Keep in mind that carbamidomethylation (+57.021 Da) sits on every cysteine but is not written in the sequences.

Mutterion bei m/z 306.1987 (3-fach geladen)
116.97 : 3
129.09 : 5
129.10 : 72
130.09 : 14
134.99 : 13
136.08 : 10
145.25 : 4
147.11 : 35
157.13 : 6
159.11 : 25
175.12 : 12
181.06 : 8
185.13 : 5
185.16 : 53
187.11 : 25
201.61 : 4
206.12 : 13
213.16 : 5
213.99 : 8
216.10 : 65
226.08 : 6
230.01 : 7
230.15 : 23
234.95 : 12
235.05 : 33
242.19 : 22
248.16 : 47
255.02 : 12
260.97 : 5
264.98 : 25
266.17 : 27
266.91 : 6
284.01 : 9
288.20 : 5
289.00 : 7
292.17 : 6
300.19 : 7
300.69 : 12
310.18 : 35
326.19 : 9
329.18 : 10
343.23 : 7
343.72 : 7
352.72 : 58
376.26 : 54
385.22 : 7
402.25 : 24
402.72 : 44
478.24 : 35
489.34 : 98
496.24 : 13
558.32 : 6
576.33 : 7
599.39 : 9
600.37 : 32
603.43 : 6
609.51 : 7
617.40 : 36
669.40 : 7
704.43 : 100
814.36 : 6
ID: IVSQIKTK
Confidence: secure
Lower-ranked matches: none in contention
Molecular formula: C41H77N11O12
Calculated mass: 915.5753 Da
Intensity explained: 66%
Neutral mass: 915.574 Da
Order not fixed by the main ion series: none
What each peak is:
| m/z | ion |
|---|---|
| 147.11 | y1 |
| 248.16 | y2 |
| 376.26 | y3 |
| 489.34 | y4 |
| 617.40 | y5 |
| 704.43 | y6 |
| 352.72 | y6(2+) |
| 402.25 | y7(2+) |
| 213.16 | b2 |
| 300.19 | b3 |
| 129.10 | y1-H2O |
| 130.09 | y1-NH3 |
| 230.15 | y2-H2O |
| 599.39 | y5-H2O |
| 600.37 | y5-NH3 |
| 300.69 | y5-NH3(2+) |
| 343.72 | y6-H2O(2+) |
| 185.16 | a2 |
| 159.11 | VS-CO internal |
| 187.11 | VS internal |
| 216.10 | SQ internal |
| 242.19 | IK internal |
| 329.18 | SQI internal |
| 343.23 | IKT internal |

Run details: Sample species: Homo sapiens. Enzymatic digestion was performed using trypsin. Fragmentation method: HCD.